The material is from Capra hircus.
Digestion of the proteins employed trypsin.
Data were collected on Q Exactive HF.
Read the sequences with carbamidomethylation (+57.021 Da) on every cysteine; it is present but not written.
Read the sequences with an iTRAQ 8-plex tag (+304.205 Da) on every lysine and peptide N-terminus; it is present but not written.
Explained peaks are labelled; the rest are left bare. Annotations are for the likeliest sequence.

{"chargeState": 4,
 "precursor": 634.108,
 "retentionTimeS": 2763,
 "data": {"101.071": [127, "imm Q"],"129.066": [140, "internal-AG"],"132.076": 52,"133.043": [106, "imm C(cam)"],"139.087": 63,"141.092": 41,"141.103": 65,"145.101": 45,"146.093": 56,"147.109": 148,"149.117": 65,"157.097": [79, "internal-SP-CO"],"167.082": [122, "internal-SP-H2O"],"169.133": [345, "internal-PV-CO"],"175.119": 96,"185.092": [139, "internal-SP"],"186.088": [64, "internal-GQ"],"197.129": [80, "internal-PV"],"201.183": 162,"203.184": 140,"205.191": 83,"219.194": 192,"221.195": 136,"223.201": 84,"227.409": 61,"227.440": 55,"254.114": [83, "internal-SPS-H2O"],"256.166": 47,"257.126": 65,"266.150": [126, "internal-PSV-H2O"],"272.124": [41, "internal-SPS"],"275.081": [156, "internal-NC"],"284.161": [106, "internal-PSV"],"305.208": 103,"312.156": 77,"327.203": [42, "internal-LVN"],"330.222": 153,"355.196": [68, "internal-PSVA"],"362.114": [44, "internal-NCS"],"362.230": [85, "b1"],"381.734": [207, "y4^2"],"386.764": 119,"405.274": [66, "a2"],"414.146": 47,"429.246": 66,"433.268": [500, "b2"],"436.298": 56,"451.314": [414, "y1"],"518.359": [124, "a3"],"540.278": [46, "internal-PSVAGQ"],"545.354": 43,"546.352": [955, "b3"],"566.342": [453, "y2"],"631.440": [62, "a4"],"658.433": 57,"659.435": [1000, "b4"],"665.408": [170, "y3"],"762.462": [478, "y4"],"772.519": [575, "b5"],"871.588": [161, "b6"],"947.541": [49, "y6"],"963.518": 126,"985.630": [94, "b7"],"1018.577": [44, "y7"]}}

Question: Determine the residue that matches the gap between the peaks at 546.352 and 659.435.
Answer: A gap of 113.083 fits leucine or isoleucine (L/I), residue mass 113.084.

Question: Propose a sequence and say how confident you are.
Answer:
1. GAILLVNCSPSVAGQPVDK	99%

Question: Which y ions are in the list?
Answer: y1, y2, y3, y4, y6 and y7.

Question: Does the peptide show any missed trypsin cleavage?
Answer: None present.

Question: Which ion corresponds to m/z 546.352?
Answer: Identity of m/z 546.352: b3 - the first 3 residues (GAI), charge 1+.